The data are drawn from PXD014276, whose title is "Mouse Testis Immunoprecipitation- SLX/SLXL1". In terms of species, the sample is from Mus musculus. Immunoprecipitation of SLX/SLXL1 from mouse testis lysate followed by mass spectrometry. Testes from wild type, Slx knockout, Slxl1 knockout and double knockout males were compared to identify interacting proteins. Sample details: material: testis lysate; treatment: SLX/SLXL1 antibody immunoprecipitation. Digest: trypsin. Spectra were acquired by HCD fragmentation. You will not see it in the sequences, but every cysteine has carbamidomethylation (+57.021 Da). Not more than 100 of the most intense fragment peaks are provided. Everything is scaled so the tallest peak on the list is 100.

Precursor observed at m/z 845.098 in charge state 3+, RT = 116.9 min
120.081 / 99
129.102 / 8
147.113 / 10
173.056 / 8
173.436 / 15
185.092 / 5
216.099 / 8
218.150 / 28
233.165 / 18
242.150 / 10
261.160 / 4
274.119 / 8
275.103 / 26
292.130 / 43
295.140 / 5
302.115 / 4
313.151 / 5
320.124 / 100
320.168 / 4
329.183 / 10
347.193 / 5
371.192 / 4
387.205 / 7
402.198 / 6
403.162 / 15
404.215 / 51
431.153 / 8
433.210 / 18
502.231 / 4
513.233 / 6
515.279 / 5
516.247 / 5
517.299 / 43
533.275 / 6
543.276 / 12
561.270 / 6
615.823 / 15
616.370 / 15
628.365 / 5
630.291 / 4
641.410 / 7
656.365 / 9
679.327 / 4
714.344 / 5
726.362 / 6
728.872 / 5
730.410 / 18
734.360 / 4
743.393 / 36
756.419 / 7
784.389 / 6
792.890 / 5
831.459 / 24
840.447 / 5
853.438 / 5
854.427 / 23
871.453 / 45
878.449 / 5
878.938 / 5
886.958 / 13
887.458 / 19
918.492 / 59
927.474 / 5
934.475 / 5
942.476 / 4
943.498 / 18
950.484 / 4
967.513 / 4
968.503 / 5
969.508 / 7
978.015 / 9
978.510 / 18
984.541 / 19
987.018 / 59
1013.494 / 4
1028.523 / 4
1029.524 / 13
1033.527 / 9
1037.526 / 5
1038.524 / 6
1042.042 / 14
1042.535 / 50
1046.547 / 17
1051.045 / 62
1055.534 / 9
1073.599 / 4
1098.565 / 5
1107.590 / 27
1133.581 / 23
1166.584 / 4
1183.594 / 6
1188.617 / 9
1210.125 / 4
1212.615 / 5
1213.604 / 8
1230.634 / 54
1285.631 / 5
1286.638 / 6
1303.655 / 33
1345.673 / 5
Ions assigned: y1 +K (147.113), y13++ (730.410), b12++ (728.872), b15++ +VEA (878.449), b16++ +Q (942.476), b18++ +LS (1042.535), y1-H2O (129.102), b18-H2O++ (1033.527)
Top hit: TVSRQEEEDLLRVEAQLSSDTK, probability 90%
Molecular formula: C104H177N31O42
Calculated monoisotopic mass: 2532.2667 Da
Explained intensity: 7%
Bonds covered: 6 of 21
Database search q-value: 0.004
From protein: Inhibitor of nuclear factor kappa-B kinase-interacting protein (Ikbip, Q9DBZ1)
Position in protein: 212-233
Protein's organism: Mus musculus
Measured neutral mass: 2532.272 Da
Residues the ladder does not order: T1-D9, L10-R12, V13-A15, L17-S18, S19-T21